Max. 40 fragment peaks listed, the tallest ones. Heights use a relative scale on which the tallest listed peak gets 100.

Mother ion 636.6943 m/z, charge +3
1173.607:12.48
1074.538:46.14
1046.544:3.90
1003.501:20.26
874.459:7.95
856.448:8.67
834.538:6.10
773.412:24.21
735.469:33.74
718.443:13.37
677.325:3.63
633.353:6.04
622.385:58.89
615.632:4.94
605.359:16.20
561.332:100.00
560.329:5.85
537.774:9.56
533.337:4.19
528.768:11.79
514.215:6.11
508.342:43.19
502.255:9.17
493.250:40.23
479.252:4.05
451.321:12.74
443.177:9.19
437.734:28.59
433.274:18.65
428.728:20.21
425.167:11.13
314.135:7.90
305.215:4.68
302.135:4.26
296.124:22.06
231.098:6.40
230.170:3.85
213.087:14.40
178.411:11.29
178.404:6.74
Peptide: [TMTpro]-QQPDTEAVLNGK[TMTpro] (prob. 99%)
Modifications: a TMTpro tag on the N-terminus and a TMTpro tag on K12
Monoisotopic mass: 1907.0609 Da
Mass error: +0.1 ppm
Intensity explained: 74%
Cleavages seen: 10 of 11
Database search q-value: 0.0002
From protein: Methylosome subunit pICln (CLNS1A, P54105)
Location: 19-30
Protein's organism: Homo sapiens
Fragment matches:
mz,ion
451.321,y1
508.342,y2
622.385,y3
735.469,y4
834.538,y5
433.274,b1
561.332,b2
773.412,b4
874.459,b5
1003.501,b6
1074.538,b7
1173.607,b8
605.359,y3-NH3
718.443,y4-NH3
856.448,b5-H2O
533.337,a2
1046.544,a7
213.087,int. PD
231.098,int. TE
296.124,int. PDT-H2O
302.135,int. TEA
314.135,int. PDT
443.177,int. PDTE
514.215,int. PDTEA
305.215,cleaved tag

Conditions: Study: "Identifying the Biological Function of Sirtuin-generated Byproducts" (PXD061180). Derived from Homo sapiens. The sample: strain: HCT116; material: cell lysate; extract: soluble fraction after 48-58 °C heat gradient; multiplexed treatments: water control, O-acetyl-ADP-ribose, ADP-ribose, nicotinamide, NAD, AMP (1 mM each). Protein digestion was performed with trypsin. The measurements used Orbitrap Fusion Lumos as the mass spectrometer and HCD for fragmentation.